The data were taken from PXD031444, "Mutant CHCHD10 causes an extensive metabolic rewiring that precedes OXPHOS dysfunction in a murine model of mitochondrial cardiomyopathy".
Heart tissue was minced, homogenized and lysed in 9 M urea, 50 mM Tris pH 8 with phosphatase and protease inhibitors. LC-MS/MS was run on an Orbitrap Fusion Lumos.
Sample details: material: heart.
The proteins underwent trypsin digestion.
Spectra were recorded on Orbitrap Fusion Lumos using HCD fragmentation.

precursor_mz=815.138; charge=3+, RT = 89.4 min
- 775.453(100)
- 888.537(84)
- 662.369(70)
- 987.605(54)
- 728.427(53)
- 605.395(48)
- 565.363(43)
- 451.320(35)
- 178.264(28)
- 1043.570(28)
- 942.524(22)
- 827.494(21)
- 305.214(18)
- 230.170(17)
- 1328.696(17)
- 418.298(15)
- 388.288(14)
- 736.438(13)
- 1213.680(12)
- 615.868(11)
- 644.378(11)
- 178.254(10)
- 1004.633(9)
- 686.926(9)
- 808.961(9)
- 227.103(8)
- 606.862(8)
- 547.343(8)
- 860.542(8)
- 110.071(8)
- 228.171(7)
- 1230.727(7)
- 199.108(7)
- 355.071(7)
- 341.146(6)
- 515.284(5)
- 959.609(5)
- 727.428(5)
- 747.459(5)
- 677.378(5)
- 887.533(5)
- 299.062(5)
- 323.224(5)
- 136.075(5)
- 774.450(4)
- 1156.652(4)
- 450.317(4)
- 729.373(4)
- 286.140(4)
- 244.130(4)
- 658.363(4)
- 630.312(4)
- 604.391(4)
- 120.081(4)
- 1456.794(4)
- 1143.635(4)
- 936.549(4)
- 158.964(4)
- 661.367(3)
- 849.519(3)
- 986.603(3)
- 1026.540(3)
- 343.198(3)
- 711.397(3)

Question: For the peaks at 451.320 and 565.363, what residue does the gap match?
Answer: The step is 114.043; asparagine (N) has residue mass 114.043 and matches it.

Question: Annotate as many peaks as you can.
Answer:
451.320,y1 +K(+304.21)
565.363,y2 +N
728.427,y3 +Y
827.494,y4 +V
942.524,y5 +D
1043.570,y6 +T
1156.652,y7 +L
1213.680,y8 +G
1328.696,y9 +D
1230.727,b8
615.868,b8++
644.378,b9++ +G
808.961,b12++ +LTD
711.397,y3-NH3
1026.540,y6-NH3
606.862,b8-H2O++
286.140,internal-DGL
136.075,Imm-Y
305.214,tag ion

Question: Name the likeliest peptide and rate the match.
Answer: LEDLIVK(+304.21)DGLTDVYNK(+304.21)
Conf.: 99%

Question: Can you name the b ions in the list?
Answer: b8, b9 and b12.

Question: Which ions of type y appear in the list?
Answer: y1, y2, y3, y4, y5, y6, y7, y8 and y9.